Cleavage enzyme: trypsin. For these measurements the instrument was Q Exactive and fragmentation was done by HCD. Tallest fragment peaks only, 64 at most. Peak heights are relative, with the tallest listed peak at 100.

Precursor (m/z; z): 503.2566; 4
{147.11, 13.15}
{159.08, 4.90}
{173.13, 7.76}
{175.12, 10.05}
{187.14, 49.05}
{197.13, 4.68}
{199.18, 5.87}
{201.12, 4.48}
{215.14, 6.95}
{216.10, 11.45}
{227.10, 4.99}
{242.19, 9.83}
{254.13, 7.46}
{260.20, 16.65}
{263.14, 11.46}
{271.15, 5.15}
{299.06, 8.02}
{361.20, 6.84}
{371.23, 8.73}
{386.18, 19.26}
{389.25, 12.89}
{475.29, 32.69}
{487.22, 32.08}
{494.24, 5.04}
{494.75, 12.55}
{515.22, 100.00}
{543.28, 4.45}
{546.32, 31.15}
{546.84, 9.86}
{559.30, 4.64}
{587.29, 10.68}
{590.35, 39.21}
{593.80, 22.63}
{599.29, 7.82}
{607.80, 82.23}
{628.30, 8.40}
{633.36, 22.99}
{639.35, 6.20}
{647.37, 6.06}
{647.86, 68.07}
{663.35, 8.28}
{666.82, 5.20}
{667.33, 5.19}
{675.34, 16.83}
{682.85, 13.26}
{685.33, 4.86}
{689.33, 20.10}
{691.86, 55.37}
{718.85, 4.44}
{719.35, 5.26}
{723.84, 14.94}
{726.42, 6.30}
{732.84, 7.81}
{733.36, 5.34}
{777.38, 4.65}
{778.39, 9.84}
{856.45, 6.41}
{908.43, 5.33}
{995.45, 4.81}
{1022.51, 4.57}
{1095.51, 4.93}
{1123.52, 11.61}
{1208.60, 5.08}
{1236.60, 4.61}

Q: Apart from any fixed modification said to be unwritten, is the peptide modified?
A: No, none to report.

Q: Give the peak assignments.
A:
147.11 → y1
159.08 → int. SA
216.10 → int. SQ
227.10 → int. PE
242.19 → y2-H2O
254.13 → b2-NH3
260.20 → y2
271.15 → b2
361.20 → int. GFR
371.23 → y3-NH3
386.18 → b3
475.29 → y4
487.22 → a4
494.75 → b8 2+
515.22 → b4
543.28 → b9 2+
546.32 → y5
599.29 → b10-NH3 2+
607.80 → b10 2+
628.30 → b5
633.36 → y6
663.35 → y11 2+
682.85 → y12-H2O 2+
685.33 → b6
689.33 → b11 2+
691.86 → y12 2+
723.84 → b12-H2O 2+
732.84 → b12 2+
908.43 → y8-NH3
1022.51 → y9

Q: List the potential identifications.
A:
* NRDELGFRPEYSASQLK (firm)

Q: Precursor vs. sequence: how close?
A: Since the calculated m/z is 503.2564, the error works out to +0.3 ppm.

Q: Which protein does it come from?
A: Poly [ADP-ribose] polymerase 1 (Parp1, P27008), residues 166 to 182.

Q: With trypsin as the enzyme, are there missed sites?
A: Total missed: 1 (after R2).